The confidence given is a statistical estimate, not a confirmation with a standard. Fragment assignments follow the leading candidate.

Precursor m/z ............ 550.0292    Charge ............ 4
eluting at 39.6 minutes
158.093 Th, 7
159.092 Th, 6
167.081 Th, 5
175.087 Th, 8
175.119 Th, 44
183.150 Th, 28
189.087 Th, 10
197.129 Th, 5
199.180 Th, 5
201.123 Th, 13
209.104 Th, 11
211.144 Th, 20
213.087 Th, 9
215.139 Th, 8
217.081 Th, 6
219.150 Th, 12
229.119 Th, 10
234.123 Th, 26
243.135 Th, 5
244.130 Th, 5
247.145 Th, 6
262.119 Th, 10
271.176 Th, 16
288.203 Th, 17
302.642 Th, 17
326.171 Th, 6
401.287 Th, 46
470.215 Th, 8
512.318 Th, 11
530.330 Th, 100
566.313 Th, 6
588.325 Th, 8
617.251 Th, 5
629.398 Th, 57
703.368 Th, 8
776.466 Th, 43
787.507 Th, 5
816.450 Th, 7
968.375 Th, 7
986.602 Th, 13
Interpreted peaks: y1-NH3 (158.093); y1 (175.119); internal PL-CO (183.150); internal VE-CO (201.123); internal AH (209.104); internal PL (211.144); internal DP (213.087); internal EL-CO (215.139); internal FV-CO (219.150); internal VE (229.119); a2 (234.123); internal EL (243.135); internal KD (244.130); internal FV (247.145); b2 (262.119); y2-NH3 (271.176); y2 (288.203); internal DPL (326.171); y3 (401.287); b4 (470.215); y4-H2O (512.318); y4 (530.330); b5 (617.251); y5 (629.398); y6 (776.466); b8 (968.375); y8 (986.602)
Plausible peptides:
1. NFAHM[+15.9949]MGYKDPLFVELLR [favoured]
2. NFAHMM[+15.9949]GYKDPLFVELLR [outside chance]
The fragments leave the site open.
Source protein: Citrate synthase (EmuJ_001028500, A0A068YK77)

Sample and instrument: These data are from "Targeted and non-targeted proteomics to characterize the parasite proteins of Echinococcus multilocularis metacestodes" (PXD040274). The biological source of the sample is Echinococcus multilocularis. Sample details: material: metacestode vesicle tissue; method: nanoLC C18, Q Exactive, data-dependent label-free. Cleavage enzyme: trypsin. Fragmented by HCD.